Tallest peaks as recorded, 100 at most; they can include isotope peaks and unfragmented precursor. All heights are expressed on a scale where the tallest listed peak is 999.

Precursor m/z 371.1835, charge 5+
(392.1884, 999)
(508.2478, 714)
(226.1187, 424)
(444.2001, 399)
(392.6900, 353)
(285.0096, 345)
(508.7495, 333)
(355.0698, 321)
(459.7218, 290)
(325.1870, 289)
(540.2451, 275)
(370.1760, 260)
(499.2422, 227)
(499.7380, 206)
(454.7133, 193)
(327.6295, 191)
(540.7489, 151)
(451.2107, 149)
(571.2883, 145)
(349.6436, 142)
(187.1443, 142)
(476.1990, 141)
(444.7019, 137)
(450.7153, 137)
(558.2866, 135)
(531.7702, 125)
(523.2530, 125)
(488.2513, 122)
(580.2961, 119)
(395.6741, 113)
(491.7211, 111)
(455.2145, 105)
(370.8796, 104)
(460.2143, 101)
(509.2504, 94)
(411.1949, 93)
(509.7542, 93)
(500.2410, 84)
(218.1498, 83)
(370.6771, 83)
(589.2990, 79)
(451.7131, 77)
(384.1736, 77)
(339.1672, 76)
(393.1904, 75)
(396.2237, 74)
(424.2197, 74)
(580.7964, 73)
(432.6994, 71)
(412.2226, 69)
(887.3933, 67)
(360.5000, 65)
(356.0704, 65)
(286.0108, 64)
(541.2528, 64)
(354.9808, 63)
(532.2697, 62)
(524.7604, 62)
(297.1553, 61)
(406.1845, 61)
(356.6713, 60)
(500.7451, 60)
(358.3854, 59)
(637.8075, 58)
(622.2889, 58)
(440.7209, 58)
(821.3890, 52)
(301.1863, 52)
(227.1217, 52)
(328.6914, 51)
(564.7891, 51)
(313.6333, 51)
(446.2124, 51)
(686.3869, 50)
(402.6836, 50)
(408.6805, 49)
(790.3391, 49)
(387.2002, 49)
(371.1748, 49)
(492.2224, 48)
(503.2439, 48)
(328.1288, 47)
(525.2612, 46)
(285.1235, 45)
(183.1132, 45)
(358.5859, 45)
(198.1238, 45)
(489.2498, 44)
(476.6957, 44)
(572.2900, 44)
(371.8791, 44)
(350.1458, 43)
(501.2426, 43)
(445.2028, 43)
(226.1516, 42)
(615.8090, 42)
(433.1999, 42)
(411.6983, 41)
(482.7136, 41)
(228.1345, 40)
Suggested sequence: none found

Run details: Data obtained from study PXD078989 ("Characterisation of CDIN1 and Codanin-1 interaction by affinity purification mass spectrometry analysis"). The sample under study is from Homo sapiens. Recorded for this sample: strain: HUDEP-2. Proteins were cut into peptides with trypsin. The mass spectrometer used was Q Exactive, with HCD as the fragmentation method.